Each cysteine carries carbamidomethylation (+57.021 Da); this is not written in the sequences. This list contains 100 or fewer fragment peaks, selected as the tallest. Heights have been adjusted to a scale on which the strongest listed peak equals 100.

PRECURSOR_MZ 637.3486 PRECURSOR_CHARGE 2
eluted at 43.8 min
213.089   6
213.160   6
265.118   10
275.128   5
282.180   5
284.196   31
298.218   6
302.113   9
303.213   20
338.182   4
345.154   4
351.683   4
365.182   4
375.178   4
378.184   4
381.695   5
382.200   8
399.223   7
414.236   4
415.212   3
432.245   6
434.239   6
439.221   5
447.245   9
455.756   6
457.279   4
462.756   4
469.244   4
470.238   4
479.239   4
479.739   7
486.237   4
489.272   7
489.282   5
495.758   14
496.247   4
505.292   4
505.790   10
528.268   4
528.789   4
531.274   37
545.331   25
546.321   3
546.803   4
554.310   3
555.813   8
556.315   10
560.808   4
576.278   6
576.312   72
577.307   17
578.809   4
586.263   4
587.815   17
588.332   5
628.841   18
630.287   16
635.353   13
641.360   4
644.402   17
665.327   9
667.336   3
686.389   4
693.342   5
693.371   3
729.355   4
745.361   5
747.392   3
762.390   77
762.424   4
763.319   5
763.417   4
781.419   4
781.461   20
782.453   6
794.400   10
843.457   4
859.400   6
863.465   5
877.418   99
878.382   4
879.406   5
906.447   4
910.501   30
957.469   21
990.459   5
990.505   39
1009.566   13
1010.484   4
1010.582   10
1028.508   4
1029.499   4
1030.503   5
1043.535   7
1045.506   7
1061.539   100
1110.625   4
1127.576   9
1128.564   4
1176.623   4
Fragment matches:
- y4, 432.245
- y5, 545.331
- y6, 644.402
- y7, 781.461
- y8, 910.501
- y8++, 455.756
- y9, 1009.566
- y9++, 505.292
- y10, 1110.625
- y10++, 555.813
- b2, 265.118
- b5, 630.287
- b6, 729.355
- b6++, 365.182
- b8, 957.469
- b8++, 479.239
- b9, 1028.508
- b10, 1127.576
- y4-H2O, 414.236
- y4-NH3, 415.212
- y8-NH3++, 447.245
- y10-H2O++, 546.803
- b8-H2O++, 470.238
- b9-H2O, 1010.484
- p-NH3++, 628.841
- internal-VLDA, 399.223
- y10++ M+1, 556.315
Best hit: YTVEHVLDAVK [99%]
Elemental formula: C58H92N14O18 | Theoretical neutral mass: 1272.6714 Da | Mass error: +8.8 ppm | Matched intensity: 24% | Bond coverage: 10 of 10 | Protein match: Haloacid dehalogenase-like hydrolase domain-containing 5 (BJG266_LOCUS31613, A0A819GLB8) | Neutral mass: 1272.683 Da

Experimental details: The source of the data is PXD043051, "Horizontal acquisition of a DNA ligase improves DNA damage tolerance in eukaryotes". Species of origin: Adineta vaga. Digestion enzyme: trypsin. Note that the instrument was timsTOF Pro.